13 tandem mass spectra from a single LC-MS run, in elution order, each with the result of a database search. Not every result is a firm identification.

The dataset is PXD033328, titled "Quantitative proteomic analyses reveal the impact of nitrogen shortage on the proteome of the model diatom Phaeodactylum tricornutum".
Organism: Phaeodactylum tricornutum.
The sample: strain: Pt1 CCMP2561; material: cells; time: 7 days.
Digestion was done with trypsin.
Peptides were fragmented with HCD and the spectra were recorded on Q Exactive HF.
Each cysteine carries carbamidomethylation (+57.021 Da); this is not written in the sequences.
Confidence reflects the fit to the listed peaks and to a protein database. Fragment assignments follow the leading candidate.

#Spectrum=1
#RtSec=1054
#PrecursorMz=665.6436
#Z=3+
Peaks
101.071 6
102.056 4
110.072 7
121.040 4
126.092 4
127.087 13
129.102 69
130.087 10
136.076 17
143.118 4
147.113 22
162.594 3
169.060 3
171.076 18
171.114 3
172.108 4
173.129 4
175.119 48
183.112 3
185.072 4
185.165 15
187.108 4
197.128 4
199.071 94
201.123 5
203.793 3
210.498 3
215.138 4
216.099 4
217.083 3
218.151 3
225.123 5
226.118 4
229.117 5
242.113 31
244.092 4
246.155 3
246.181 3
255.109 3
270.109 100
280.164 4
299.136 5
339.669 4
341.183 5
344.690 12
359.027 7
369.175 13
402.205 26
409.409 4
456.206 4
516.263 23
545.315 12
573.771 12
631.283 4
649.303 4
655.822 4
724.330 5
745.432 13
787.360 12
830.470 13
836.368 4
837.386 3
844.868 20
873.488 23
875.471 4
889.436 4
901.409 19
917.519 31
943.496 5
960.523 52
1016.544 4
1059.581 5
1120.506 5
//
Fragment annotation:
imm Q	101.071
imm E	102.056
y1	175.119
y5++	344.690
y6++	402.205
y8++	516.263
y9++	573.771
y10++	631.283
y7-NH3	901.409
Assignment: KLDTM(+15.99)QDDLDDREVER as its M+1 isotope, probability 0.85
Molecular formula: C79H132N24O34S

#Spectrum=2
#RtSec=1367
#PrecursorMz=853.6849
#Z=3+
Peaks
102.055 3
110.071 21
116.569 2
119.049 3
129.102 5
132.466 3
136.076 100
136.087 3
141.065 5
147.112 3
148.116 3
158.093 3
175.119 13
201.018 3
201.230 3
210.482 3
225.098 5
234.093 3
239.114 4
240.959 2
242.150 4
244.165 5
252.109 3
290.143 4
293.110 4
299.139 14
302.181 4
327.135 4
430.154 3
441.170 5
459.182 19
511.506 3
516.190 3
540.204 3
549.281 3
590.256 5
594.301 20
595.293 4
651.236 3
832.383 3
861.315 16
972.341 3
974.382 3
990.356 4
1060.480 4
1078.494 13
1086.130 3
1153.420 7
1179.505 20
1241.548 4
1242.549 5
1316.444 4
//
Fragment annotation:
imm E	102.055
imm H	110.071
imm Y	136.076
internal HS	225.098
internal TH	239.114
b2	242.150
internal HN	252.109
internal EY	293.110
internal YY-CO	299.139
internal YY	327.135
y4-H2O	441.170
y4	459.182
b5	594.301
y8	861.315
y9-H2O	972.341
y9	990.356
b10-H2O	1060.480
b10	1078.494
y10	1153.420
b11	1241.548
b11 iso1	1242.549
Assignment: LQTHNPGNSEYYYEGDTEHSSE as its M+2 isotope, probability 0.90
Molecular formula: C108H149N29O44

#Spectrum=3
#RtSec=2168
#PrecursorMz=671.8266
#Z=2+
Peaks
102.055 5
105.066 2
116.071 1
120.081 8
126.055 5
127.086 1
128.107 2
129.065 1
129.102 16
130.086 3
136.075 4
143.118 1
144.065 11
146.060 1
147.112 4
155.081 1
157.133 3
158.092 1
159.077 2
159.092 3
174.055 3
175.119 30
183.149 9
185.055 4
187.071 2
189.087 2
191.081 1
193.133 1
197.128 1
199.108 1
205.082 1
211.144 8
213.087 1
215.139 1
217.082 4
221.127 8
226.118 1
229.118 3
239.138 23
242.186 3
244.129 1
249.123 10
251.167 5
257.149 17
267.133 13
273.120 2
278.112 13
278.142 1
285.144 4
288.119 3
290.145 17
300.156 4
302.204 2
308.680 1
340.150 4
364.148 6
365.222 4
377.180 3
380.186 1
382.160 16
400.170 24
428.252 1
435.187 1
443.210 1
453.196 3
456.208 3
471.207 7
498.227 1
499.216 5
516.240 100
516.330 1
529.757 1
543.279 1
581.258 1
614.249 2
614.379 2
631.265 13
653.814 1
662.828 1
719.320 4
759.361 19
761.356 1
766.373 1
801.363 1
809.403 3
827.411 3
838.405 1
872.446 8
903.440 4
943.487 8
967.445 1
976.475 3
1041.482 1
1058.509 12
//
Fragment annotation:
imm E	102.055
a1	144.065
y1-NH3	158.092
internal DA-CO	159.077
y1	175.119
internal DA	187.071
internal DP	213.087
internal LD	229.118
internal IK	242.186
internal KD	244.129
a2	257.149
b2-H2O	267.133
y2-NH3	273.120
b2	285.144
y2	290.145
internal LDA	300.156
y6++	380.186
b3-H2O	382.160
b3	400.170
internal DAIK	428.252
a4	443.210
b4-H2O	453.196
b4	471.207
y4-H2O	498.227
y4-NH3	499.216
y4	516.240
y9++	529.757
y5	631.265
y6	759.361
b7-H2O	809.403
b7	827.411
y7	872.446
y8	943.487
y9-NH3	1041.482
y9	1058.509
Assignment: (+42.01)-ELDAIKDPEDR, probability 0.80

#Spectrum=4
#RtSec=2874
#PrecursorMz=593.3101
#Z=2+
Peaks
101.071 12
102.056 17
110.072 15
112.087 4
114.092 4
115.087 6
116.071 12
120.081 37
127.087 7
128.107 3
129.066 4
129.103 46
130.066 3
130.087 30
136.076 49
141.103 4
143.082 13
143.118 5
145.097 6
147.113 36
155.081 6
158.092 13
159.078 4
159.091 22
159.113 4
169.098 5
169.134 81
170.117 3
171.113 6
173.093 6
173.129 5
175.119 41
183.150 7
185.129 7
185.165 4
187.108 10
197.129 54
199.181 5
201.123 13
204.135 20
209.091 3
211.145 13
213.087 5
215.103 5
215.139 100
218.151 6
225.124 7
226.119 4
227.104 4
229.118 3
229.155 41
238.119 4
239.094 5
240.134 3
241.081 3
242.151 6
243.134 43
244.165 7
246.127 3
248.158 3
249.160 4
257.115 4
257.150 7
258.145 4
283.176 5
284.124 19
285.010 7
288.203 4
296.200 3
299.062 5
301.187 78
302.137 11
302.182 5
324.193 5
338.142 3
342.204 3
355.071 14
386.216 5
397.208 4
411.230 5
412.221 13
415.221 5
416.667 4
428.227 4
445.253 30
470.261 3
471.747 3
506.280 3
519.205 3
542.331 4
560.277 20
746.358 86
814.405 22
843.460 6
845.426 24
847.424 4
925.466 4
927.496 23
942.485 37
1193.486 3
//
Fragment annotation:
imm Q	101.071
imm E	102.056
imm R-NH3	112.087
y1-NH3	158.092
imm W	159.091
y1	175.119
a2	215.139
b2-H2O	225.124
b2	243.134
y4-NH3	428.227
y4	445.253
y8++	471.747
y5	560.277
y6	746.358
y7	845.426
y8-NH3	925.466
y8	942.485
Assignment: LEPVWDQAAR as its M+1 isotope, probability 0.99
Molecular formula: C53H81N15O16

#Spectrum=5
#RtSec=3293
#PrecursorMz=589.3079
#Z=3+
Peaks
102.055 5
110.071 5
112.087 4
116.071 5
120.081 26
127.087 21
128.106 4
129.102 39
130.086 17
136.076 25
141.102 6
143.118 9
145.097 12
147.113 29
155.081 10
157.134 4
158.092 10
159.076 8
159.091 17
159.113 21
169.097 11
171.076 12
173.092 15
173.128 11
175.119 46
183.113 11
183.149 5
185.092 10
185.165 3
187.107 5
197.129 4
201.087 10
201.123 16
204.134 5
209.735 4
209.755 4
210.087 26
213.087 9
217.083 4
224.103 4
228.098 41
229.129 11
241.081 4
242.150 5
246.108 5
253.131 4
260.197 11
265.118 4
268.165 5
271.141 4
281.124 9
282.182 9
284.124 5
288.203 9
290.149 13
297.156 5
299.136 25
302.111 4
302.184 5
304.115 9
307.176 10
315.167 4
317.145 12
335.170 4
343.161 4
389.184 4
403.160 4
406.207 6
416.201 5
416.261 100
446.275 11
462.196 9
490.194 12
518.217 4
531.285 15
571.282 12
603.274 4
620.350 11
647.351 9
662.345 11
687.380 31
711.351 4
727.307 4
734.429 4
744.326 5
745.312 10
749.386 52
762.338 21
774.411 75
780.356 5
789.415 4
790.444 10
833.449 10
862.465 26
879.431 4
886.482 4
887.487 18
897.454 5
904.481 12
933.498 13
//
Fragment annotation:
imm E	102.055
imm R-NH3	112.087
imm Y	136.076
y1-NH3	158.092
y1	175.119
internal TGS-H2O	228.098
y2-NH3	229.129
internal GIA	242.150
internal TGS	246.108
a2	307.176
b2	335.170
internal GDGI	343.161
b3-NH3	389.184
b3	406.207
y4	416.261
b4-NH3	518.217
y5	531.285
y6-NH3	571.282
y7	687.380
b7-H2O	762.338
y8	774.411
b7	780.356
b8	879.431
y9	887.487
Assignment: K(+43.01)YAETGSVISVGDGIAR, probability 0.80 / (+43.01)-KYAETGSVISVGDGIAR, probability 0.05
Same sequence; the site is what is uncertain.

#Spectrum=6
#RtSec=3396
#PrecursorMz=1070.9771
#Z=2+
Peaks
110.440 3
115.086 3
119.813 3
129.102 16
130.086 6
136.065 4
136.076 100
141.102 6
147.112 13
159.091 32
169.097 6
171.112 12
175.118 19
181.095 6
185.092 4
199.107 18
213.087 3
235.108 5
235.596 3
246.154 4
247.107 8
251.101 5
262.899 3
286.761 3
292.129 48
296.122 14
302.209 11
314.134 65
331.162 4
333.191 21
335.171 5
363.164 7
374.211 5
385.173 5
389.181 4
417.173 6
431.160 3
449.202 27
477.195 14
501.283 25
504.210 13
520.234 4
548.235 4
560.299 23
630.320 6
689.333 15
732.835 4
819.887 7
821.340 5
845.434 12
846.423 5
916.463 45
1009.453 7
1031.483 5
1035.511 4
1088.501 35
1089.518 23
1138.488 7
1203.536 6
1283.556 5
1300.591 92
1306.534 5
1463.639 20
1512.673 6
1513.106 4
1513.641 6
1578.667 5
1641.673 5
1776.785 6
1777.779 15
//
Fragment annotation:
imm Y	136.076
internal AP-CO	141.102
imm W	159.091
internal AP	169.097
internal PT-CO	171.112
y1	175.118
internal PT-H2O	181.095
internal PD-CO	185.092
internal PT	199.107
internal PD	213.087
internal YA	235.108
y2	246.154
b3	292.129
internal PTD-H2O	296.122
internal PTD	314.134
a4	335.171
b4	363.164
y3	374.211
internal APTD	385.173
internal GYAP	389.181
internal PTDY	477.195
y4	560.299
y5	689.333
b8-H2O	821.340
y7	845.434
y8	916.463
y9	1031.483
y10	1088.501
y11	1203.536
y12-NH3	1283.556
y12	1300.591
y13	1463.639
y14	1578.667
y16	1776.785
y16 iso1	1777.779
Assignment: AGYAPTDYPDGDAGVEWQAR as its M+2 isotope, probability 0.99
Molecular formula: C94H131N25O33

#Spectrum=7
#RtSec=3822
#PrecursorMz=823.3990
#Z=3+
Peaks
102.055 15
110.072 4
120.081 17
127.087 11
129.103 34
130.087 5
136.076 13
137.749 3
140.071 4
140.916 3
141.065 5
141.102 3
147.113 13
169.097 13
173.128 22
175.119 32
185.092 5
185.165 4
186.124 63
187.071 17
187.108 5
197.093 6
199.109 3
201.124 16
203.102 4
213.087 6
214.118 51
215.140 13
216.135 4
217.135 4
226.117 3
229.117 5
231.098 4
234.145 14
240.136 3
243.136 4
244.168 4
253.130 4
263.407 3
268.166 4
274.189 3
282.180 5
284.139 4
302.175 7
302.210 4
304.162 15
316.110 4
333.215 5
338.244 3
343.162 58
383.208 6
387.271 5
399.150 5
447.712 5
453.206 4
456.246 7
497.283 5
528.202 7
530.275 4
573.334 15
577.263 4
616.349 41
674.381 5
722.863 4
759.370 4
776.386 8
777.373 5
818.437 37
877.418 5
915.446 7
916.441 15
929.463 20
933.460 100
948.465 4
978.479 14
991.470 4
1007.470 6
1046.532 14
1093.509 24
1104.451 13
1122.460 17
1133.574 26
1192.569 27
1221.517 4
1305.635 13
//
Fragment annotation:
a1	102.055
imm F	120.081
y1	175.119
a2	203.102
b2-H2O	213.087
b2	231.098
y2	274.189
y3	387.271
b4-H2O	399.150
b5-H2O	528.202
y5	573.334
y6	674.381
y8	818.437
y9-H2O	915.446
y9-NH3	916.441
y9	933.460
y10	1046.532
b10-H2O	1104.451
b10	1122.460
y11	1133.574
b11	1221.517
Assignment: ETGEEFKEGDVISIN(+0.98)GSTGEIVR as its M+1 isotope, probability 0.90
Molecular formula: C104H167N27O42

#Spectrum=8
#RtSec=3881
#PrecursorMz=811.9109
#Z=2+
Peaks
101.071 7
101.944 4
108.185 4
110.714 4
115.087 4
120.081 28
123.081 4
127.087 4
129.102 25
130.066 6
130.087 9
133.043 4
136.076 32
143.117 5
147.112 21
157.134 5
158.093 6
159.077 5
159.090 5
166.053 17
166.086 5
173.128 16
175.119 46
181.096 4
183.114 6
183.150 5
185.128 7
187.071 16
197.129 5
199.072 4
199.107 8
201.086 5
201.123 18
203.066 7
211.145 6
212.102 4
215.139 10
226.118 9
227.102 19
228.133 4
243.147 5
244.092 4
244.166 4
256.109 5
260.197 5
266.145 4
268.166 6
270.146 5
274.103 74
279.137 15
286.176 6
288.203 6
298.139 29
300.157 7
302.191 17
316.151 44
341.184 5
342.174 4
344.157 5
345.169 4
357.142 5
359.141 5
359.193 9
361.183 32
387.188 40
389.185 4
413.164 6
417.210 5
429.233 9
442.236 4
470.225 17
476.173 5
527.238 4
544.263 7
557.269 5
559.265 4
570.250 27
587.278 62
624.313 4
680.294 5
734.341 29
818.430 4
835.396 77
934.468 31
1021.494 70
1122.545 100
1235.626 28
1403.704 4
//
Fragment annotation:
imm F	120.081
internal AL-CO	157.134
y1-NH3	158.093
internal DA-CO	159.077
a2	173.128
y1	175.119
b2-H2O	183.114
internal AL	185.128
internal DA	187.071
internal LT-H2O	197.129
internal PE-CO	199.107
b2	201.123
internal SD	203.066
internal LT	215.139
internal PE	227.102
internal ALT-H2O	268.166
internal SDA	274.103
internal ALT	286.176
b3-H2O	298.139
internal DAL	300.157
b3	316.151
y3-NH3	344.157
a4	359.193
y3	361.183
b4	387.188
internal PEGE	413.164
y5-NH3	570.250
y5	587.278
y6	734.341
y7	835.396
y8	934.468
y9	1021.494
y10	1122.545
y11	1235.626
Assignment: ISDALTSVTFPEGER as its M+1 isotope, probability 0.99
Molecular formula: C70H112N18O26

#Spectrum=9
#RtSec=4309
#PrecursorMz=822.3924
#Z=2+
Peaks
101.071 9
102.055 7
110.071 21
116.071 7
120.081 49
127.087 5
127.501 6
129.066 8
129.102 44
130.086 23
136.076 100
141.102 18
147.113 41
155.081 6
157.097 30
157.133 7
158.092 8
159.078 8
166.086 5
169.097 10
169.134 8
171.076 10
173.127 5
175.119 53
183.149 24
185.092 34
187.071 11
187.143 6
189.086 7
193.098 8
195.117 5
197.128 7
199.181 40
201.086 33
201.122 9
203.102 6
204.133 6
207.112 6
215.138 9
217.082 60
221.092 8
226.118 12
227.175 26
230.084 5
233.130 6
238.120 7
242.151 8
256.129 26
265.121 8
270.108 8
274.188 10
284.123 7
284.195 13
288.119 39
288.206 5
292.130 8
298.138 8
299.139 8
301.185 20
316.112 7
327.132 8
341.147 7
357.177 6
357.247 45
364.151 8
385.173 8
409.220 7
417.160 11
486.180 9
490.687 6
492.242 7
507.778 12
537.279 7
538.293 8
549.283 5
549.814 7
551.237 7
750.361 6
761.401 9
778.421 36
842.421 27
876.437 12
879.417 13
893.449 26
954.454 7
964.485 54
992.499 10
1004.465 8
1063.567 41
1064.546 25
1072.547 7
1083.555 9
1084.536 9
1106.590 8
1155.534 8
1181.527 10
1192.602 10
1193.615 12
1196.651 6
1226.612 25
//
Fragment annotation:
imm Q	101.071
imm E	102.055
imm F	120.081
imm Y	136.076
y1-NH3	158.092
y1	175.119
a2	189.086
b2	217.082
b3-H2O	270.108
b3	288.119
internal DAE	316.112
internal DQL	357.177
internal AEY	364.151
y3	409.220
b4	417.160
y4	537.279
y6-NH3	761.401
y6	778.421
y7	893.449
y8	964.485
y10	1226.612
Assignment: TDAEYVADQLQSFR as its M+1 isotope, probability 0.99
Molecular formula: C71H107N19O26

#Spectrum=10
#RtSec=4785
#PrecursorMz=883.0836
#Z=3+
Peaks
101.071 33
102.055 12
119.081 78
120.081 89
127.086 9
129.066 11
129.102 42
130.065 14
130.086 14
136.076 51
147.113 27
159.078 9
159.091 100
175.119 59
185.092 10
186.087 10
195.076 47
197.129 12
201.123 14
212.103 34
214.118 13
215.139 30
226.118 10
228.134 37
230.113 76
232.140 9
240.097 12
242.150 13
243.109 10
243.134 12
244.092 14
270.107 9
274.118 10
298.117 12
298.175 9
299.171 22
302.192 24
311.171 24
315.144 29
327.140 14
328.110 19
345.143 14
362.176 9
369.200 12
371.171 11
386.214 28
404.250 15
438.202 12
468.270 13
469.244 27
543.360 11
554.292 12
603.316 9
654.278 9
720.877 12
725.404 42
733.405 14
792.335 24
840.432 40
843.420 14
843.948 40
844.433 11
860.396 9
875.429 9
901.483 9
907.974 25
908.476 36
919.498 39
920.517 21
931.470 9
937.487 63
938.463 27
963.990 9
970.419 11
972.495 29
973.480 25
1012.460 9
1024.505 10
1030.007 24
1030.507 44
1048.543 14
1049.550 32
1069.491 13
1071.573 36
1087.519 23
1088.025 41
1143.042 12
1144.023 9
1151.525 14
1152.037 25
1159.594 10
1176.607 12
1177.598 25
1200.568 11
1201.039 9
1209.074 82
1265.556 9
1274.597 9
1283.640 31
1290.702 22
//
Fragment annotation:
imm Q	101.071
imm E	102.055
imm F	120.081
y1	175.119
b2-H2O	212.103
b2	230.113
b3-NH3	328.110
b3	345.143
y5	543.360
y16++	907.974
y16++ iso1	908.476
y17-NH3++	963.990
y17++	972.495
y18++	1030.007
y18++ iso1	1030.507
y10	1071.573
y19++	1087.519
y19++ iso1	1088.025
y20-NH3++	1143.042
y21++	1209.074
Assignment: TQDQDDEEFVRPDAAEQELAALR as its M+1 isotope, probability 0.90
Molecular formula: C110H172N32O44

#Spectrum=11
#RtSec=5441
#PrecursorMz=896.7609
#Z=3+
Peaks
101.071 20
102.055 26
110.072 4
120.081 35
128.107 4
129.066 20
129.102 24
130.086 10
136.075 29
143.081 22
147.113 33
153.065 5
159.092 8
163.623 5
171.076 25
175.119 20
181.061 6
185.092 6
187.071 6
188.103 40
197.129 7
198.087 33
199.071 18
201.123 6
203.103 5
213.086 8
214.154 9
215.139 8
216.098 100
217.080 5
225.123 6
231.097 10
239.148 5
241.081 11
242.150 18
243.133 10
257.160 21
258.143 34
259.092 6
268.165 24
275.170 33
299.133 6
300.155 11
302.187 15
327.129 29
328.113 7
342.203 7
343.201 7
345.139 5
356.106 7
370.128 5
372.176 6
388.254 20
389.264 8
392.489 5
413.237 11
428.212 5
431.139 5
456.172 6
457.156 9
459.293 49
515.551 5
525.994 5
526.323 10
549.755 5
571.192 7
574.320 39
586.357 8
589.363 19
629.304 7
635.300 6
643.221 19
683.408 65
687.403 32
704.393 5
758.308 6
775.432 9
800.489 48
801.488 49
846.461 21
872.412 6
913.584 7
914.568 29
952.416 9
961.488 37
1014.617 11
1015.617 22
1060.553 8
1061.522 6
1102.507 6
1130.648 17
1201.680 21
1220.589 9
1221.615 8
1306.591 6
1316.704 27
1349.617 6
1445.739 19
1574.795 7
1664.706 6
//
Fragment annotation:
a1	101.071
imm E	102.055
imm H	110.072
imm F	120.081
y1	175.119
a2	214.154
b2-NH3	225.123
b2	242.150
y5	589.363
y6	704.393
y7	775.432
y8	846.461
b8-NH3	952.416
y9	961.488
y10	1060.553
y11	1220.589
y12	1349.617
Assignment: QLQGEFHEIQQECVDAADLLTSR as its M+1 isotope, probability 0.45 / Q(+0.98)LQGEFHEIQQECVDAADLLTSR, probability 0.25 / QLQ(+0.98)GEFHEIQQECVDAADLLTSR, probability 0.15
Deamidation and a 13C precursor both add about 1 Da.

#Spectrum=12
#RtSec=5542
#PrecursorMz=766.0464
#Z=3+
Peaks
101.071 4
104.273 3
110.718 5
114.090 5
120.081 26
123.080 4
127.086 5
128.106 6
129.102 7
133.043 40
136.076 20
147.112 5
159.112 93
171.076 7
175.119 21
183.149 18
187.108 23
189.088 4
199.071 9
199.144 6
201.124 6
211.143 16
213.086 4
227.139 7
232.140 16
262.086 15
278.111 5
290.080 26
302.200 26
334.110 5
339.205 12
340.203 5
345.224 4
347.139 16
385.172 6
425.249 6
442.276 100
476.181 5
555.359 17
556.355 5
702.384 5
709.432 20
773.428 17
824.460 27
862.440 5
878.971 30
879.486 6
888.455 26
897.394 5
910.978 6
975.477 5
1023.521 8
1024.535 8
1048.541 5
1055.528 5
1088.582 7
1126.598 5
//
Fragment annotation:
imm Q	101.071
imm C(cam)	133.043
a2	159.112
internal TS-H2O	171.076
y1	175.119
internal PL-CO	183.149
b2	187.108
internal TS	189.088
internal SI	201.124
internal PL	211.143
y2	232.140
internal CE-CO	262.086
internal CE	290.080
y3	345.224
b3	347.139
y4-NH3	425.249
y4	442.276
b4	476.181
y5	555.359
y6	702.384
y7-CH4SO	709.432
y7	773.428
y16++	862.440
y17++	910.978
y9	1023.521
y19++	1055.528
Assignment: SVCEPLQTGITSIDAM(+15.99)IPIGR with a sodium ion in place of a proton (+21.982 Da) (unlocalised), probability 0.90

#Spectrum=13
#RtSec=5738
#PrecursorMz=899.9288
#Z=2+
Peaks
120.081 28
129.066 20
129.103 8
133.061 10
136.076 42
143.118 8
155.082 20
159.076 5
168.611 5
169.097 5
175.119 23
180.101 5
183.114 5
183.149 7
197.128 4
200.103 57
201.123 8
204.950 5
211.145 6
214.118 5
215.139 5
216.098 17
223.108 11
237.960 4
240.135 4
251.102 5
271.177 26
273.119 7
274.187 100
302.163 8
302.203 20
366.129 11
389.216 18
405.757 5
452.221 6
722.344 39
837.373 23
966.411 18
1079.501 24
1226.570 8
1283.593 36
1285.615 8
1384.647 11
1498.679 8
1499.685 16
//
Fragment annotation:
imm F	120.081
b2	129.066
internal TG	159.076
y1	175.119
b3	200.103
internal VN	214.118
internal NT	216.098
internal NTG	273.119
y2	274.187
y3	389.216
y6	722.344
y7	837.373
y8	966.411
y9	1079.501
y10	1226.570
y11	1283.593
y12	1384.647
y13	1498.679
y13 iso1	1499.685
Assignment: AGAVNTGFLEDFADDVR as its M+2 isotope, probability 0.99
Molecular formula: C78H117N21O28